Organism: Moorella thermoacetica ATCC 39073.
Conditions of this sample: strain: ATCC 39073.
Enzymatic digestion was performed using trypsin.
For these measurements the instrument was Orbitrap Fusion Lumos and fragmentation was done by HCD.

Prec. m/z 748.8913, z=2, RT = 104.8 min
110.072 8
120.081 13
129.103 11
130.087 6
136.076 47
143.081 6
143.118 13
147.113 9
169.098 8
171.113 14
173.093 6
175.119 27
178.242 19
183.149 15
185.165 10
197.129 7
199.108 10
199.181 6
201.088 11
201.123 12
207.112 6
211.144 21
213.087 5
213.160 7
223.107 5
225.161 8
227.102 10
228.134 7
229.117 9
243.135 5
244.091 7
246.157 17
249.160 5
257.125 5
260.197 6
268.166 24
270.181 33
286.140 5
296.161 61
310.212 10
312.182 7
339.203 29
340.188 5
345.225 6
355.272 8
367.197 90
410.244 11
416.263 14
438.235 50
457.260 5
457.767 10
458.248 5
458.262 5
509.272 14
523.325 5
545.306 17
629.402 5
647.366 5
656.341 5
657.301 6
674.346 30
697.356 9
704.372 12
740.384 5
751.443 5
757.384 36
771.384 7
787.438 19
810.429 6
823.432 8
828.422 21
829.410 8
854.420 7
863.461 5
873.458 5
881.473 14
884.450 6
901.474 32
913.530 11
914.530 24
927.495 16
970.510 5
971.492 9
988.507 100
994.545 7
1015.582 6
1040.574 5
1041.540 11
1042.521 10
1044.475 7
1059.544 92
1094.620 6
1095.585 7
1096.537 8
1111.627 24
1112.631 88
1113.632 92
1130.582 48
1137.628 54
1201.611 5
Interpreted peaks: 988.507 = y(9); 1059.544 = y(10); 367.197 = b(4); 296.161 = b(3); 438.235 = b(5); 1130.582 = y(11); 901.474 = y(8); 674.346 = y(6); 339.203 = a(4); 175.119 = y(1); 268.166 = a(3); 787.438 = y(7); 246.157 = y(2); 545.306 = y(5); 171.113 = int(AV); 509.272 = b(6); 416.263 = y(4); 143.118 = int(AV-CO); 1041.540 = y(10)-H2O; 201.088 = int(EA); 1042.521 = y(10)-NH3; 823.432 = b(9); 197.129 = a(2); 228.134 = int(NL); 345.225 = y(3); 173.093 = int(EA-CO); 207.112 = b(2)-H2O; 143.081 = int(AA); 884.450 = y(8)-NH3; 740.384 = precursor-NH3^2; 656.341 = y(6)-H2O; 1201.611 = y(12); 243.135 = int(LE)
Hits:
#1 [-17.0265]-QLAAAASNLEEAVAR (99%)
Chemical formula: C63H105N19O23; Theoretical neutral mass: 1495.7631 Da; Backbone bonds with an ion: 12 of 14; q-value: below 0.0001